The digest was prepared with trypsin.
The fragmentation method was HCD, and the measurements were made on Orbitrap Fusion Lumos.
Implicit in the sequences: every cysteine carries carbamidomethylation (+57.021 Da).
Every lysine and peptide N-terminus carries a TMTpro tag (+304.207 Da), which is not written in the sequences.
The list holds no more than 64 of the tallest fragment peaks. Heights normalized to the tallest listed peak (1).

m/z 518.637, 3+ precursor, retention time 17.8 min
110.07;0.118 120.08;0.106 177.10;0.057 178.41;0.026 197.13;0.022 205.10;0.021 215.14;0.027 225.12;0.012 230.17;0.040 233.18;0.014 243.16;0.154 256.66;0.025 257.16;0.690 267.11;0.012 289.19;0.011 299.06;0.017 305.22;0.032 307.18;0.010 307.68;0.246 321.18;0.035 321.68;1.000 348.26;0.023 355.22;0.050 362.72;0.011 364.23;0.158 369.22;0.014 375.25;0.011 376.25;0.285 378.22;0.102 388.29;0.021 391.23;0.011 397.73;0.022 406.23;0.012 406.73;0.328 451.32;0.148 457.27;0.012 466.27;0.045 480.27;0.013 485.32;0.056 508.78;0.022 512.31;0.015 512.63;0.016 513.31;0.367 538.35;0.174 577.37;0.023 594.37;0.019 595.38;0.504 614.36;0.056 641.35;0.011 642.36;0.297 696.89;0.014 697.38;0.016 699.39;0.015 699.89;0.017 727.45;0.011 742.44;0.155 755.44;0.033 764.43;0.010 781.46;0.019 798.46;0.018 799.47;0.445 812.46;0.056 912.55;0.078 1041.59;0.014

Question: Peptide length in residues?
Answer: Residue count: 9.

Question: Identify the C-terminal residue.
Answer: Lysine, written K.

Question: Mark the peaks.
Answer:
110.07 immonium H
120.08 immonium F
177.10 int. GF-CO
205.10 int. GF
257.16 b2^2+
267.11 int. HE
289.19 y3-H2O^2+
305.22 intact tag
321.68 b3^2+
348.26 a1
362.72 y4-H2O^2+
369.22 b4-H2O^2+
376.25 b1
378.22 b4^2+
391.23 y5-H2O^2+
397.73 b5-H2O^2+
406.73 b5^2+
451.32 y1
480.27 b6^2+
485.32 a2
508.78 b7^2+
512.63 p-H2O^3+
513.31 b2
538.35 y2
577.37 y3-H2O
595.38 y3
614.36 a3
642.36 b3
727.45 a4
742.44 y4
755.44 b4
781.46 y5-H2O
799.47 y5
812.46 b5
912.55 y6
1041.59 y7

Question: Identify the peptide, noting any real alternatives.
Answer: AHEIGFGSK (0.99)

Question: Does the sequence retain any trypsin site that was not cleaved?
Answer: Missed sites: 0.

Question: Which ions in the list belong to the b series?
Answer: b1, b2, b3, b4, b5, b6 and b7.

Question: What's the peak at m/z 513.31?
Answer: You are looking at b2 at m/z 513.31, which corresponds to the first 2 residues (AH), charge 1+.

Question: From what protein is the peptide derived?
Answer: Parkinson disease protein 7 (PARK7, Q99497), residues 114 to 122.